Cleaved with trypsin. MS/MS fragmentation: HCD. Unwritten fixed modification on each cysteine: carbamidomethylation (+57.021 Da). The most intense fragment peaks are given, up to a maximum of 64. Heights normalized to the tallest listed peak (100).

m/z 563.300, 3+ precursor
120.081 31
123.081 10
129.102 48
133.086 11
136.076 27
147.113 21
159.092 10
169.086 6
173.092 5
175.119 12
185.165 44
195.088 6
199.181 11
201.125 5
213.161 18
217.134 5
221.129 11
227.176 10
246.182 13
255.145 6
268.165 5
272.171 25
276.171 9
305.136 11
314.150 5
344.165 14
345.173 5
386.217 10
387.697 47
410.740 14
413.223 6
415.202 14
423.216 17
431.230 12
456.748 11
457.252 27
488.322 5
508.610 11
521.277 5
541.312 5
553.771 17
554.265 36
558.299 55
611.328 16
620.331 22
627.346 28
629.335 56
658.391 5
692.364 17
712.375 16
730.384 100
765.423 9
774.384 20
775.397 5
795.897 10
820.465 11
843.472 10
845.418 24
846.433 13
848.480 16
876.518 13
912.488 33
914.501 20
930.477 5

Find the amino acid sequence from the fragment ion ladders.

A precursor at m/z 563.300 with charge 3+ means a neutral mass of 1686.878 Da.

Start at 19.018 (water plus a proton) and follow the y series from the C-terminus:
y1 175.119: +156.101 = R
y2 272.171: +97.052 = P
y3 386.217: +114.046 = N
y4 457.252: +71.035 = A
y5 558.299: +101.047 = T
y6 629.335: +71.036 = A
y7 730.384: +101.049 = T
y8 843.472: +113.088 = L/I
y9 914.501: +71.029 = A
What is left from the last y ion to MH+: 773.38 = a stretch that the mass alone does not identify

In the b series, reading runs from the N-terminus and begins at a proton (1.007):
b? 431.230: +430.223 = a stretch that the mass alone does not identify
b? 627.346: +196.116 = possibly P + V
b? 774.384: +147.038 = M(+15.99)
b? 845.418: +71.034 = A

These singly charged ions give only part of the sequence: <430.223><196.116>M(ox)ALTATANPR. Mass does not tell L from I, so L stands for either.

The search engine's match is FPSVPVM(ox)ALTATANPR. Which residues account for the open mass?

430.223: FPSV, 430.222 by calculation
196.116: PV, 196.121 by calculation
Calculated mass 1686.876 Da; observed 1686.878 Da.

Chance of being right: 99%
Explained peaks: 175.119 (y1) | 272.171 (y2) | 386.217 (y3) | 457.252 (y4) | 558.299 (y5) | 629.335 (y6) | 730.384 (y7) | 843.472 (y8) | 914.501 (y9) | 431.230 (b4) | 627.346 (b6) | 774.384 (b7) | 845.418 (b8) | 255.145 (y2-NH3) | 611.328 (y6-H2O) | 712.375 (y7-H2O) | 620.331 (y12-H2O++) | 314.150 (b3-H2O) | 413.223 (b4-H2O) | 217.134 (a2) | 173.092 (int. TA) | 344.165 (int. PVM(ox)) | 415.202 (int. PVM(ox)A) | 120.081 (imm(F))